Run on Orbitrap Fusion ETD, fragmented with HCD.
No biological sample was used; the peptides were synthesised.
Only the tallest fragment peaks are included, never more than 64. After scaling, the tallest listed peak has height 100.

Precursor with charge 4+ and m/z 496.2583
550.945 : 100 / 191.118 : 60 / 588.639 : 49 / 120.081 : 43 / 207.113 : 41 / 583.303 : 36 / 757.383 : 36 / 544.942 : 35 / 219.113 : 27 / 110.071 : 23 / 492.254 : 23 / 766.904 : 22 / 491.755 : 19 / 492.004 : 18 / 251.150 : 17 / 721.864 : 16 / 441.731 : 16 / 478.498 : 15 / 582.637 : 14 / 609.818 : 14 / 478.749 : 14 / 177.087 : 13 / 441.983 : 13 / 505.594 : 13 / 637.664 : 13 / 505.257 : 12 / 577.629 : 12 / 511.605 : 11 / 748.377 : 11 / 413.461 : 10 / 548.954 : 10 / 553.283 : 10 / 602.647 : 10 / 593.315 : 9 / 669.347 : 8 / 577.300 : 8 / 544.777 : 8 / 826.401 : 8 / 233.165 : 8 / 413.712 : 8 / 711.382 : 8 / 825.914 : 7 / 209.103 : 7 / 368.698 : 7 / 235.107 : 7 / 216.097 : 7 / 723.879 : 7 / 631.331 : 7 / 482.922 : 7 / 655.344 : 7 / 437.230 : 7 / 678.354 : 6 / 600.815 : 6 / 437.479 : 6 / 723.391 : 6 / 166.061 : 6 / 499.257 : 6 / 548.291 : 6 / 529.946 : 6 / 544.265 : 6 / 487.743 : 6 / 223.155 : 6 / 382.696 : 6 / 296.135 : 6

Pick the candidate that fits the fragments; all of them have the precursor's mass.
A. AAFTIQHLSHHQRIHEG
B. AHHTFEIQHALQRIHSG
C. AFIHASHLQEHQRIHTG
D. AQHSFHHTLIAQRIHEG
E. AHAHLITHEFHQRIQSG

C = AFIHASHLQEHQRIHTG.

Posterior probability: 99%
Peak labels: Imm-H 110.07, Imm-F 120.08, y(2) 177.09, a(2) 191.12, int. HA 209.10, b(2) 219.11, int. IH-CO 223.16, int. IH 251.15, y(3)-H2O 296.14, b(7)^2 382.70, y(14)^4 413.46, y(14)^4+i 413.71, y(15)^4 441.73, y(15)^4+i 441.98, y(16)^4 478.50, y(16)^4+i 478.75, precursor-H2O^4 491.76, precursor-NH3^4 492.00, precursor-NH3^4+i 492.25, y(13)^3 505.26, y(13)^3+i 505.59, y(9)-H2O^2 544.27, y(14)^3 550.95, y(9)^2 553.28, y(15)^3 588.64, y(10)-H2O^2 600.82, b(15)^3 602.65, y(10)^2 609.82, y(16)^3 637.66, y(11)-H2O^2 669.35, y(11)^2 678.35, y(6) 711.38, y(12)^2 721.86, y(13)-H2O^2 748.38, y(13)^2 757.38, y(14)^2 825.91, y(14)^2+i 826.40